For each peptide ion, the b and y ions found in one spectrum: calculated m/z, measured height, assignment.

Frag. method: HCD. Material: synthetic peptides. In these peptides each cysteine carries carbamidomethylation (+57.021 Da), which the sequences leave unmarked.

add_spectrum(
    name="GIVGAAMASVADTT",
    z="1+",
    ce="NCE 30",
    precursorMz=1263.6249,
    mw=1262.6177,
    mz=[221.113, 270.181, 327.203, 398.240, 469.277, 593.278, 600.317, 671.354, 758.387, 857.455, 928.492],
    rel=[5, 8, 7, 33, 100, 6, 54, 53, 35, 7, 8],
    ann=["y2", "b3", "b4", "b5", "b6", "y6", "b7", "b8", "b9", "b10", "b11"]
)

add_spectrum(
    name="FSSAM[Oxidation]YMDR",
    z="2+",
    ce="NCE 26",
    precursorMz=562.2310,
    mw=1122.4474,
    mz=[175.119, 235.108, 290.146, 366.146, 401.665, 421.186, 445.181, 488.697, 584.250, 731.285, 802.322, 889.354, 976.386],
    rel=[16, 40, 11, 13, 7, 14, 19, 18, 45, 39, 31, 100, 46],
    ann=["y1", "b2", "y2", "y5 2+", "y6 2+", "y3", "y7 2+", "y8 2+", "y4", "y5", "y6", "y7", "y8"]
)

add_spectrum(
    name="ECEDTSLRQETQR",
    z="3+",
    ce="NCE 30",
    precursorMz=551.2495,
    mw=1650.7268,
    mz=[175.119, 290.081, 404.225, 409.217, 465.759, 509.275, 533.268, 559.799, 617.313, 661.326, 681.834, 761.849],
    rel=[7, 4, 5, 6, 7, 31, 4, 50, 67, 4, 100, 7],
    ann=["y1", "b2", "y3", "y6 2+", "y7 2+", "y8 2+", "y4", "y9 2+", "y10 2+", "y5", "y11 2+", "y12 2+"]
)

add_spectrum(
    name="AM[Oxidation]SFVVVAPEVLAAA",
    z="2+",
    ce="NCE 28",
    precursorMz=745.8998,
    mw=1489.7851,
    mz=[161.092, 219.080, 232.129, 306.112, 345.213, 444.282, 453.180, 552.249, 651.317, 670.377, 741.414, 750.385, 821.423, 840.483, 918.475, 939.551, 1047.518, 1146.586, 1259.670, 1330.708],
    rel=[50, 43, 26, 22, 14, 7, 28, 71, 89, 90, 82, 95, 100, 5, 2, 4, 45, 63, 10, 4],
    ann=["y2", "b2", "y3", "b3", "y4", "y5", "b4", "b5", "b6", "y7", "y8", "b7", "b8", "y9", "b9", "y10", "b10", "b11", "b12", "b13"]
)

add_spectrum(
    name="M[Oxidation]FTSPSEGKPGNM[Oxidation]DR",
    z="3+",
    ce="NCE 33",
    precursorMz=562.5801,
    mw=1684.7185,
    mz=[175.119, 290.146, 295.111, 353.153, 396.159, 417.200, 437.181, 445.711, 483.191, 510.232, 551.224, 553.748, 602.275, 608.246, 645.791, 667.276, 696.315, 705.298, 769.849, 833.393, 890.415, 1019.457, 1106.490, 1203.542],
    rel=[13, 2, 37, 34, 9, 2, 2, 5, 2, 5, 2, 14, 71, 9, 36, 1, 33, 100, 7, 3, 9, 3, 5, 3],
    ann=["y1", "y2", "b2", "y6 2+", "b3", "y7 2+", "y3", "y8 2+", "b4", "y9 2+", "y4", "y10 2+", "y11 2+", "y5", "y12 2+", "b6", "y13 2+", "y6", "y14 2+", "y7", "y8", "y9", "y10", "y11"]
)